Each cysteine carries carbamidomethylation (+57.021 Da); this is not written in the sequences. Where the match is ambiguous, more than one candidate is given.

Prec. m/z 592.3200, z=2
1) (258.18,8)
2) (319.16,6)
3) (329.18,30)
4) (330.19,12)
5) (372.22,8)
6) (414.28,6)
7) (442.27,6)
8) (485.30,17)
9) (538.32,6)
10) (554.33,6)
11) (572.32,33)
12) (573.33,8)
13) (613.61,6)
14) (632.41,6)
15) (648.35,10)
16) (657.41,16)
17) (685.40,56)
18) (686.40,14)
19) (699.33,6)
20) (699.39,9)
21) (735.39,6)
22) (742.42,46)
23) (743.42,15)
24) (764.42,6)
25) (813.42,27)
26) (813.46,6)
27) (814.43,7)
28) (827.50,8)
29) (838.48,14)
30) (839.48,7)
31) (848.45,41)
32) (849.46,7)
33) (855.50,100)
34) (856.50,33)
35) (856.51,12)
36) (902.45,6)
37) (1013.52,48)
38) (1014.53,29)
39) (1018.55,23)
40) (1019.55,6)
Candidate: AVSLNKEIYF, confident
Modified residues: none | Elemental formula: C56H86N12O16 | Calculated monoisotopic mass: 1182.6285 Da | Mass error: -2.6 ppm | Intensity explained: 60% | Bonds covered: 7 of 9 | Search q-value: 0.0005 | Protein: S-arrestin (SAG, P10523) | Stretches of unproven order: A1-V2, K6-E7
Assigned peaks: b3+ at 258.18, y2+ at 329.18, y3+ at 442.27, b5+ at 485.30, y4-NH3+ at 554.33, y5+ at 699.39, b7+ at 742.42, b7+ isotope at 743.42, y6+ at 813.42, a8+ at 827.50, b8-NH3+ at 838.48, b8-NH3+ isotope at 839.48, b8+ at 855.50, b8+ isotope at 856.50, y8+ at 1013.52, y8+ isotope at 1014.53, b9+ at 1018.55, b9+ isotope at 1019.55

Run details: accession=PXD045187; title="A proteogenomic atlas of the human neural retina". The sample was taken from Homo sapiens. Experimental condition: material: neural retina; clinical group: healthy (no visual impairment). Enzymatic digestion was performed using chymotrypsin. Measured on timsTOF Pro 2. The fragment scans are low resolution (about ±0.5 m/z).